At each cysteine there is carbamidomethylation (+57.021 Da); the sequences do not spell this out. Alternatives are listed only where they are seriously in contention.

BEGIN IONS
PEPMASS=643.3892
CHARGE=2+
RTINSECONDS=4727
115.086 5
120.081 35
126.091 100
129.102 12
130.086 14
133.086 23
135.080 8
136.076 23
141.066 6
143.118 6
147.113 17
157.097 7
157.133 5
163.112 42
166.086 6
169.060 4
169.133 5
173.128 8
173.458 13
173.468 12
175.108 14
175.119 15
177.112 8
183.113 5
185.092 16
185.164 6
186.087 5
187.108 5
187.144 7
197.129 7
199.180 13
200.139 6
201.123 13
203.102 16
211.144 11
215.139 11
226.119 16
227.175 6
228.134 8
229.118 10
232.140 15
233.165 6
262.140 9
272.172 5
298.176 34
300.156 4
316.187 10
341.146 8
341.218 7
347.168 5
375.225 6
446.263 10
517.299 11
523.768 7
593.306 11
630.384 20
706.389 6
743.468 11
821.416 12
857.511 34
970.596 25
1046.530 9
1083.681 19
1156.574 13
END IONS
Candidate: TTLLNILAALDK
Est. probability: 0.50
Next best: TTLLNIIAALDK 0.50
Measured neutral mass: 1284.764 Da
Explained peaks (best match):
857.51,y8
298.18,b3-18
970.60,y9
630.38,y6
1083.68,y10
147.11,y1
185.09,b2-18
203.10,b2
130.09,y1-17
175.11,a2
129.10,y1-18
743.47,y7
517.30,y5
446.26,y4
316.19,b3
262.14,y2
341.22,int(LLN)
375.23,y3
300.16,int(ALD)

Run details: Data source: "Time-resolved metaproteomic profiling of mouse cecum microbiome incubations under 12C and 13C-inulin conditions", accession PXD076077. Digest: trypsin. Instrument: Orbitrap Fusion; fragmentation: HCD.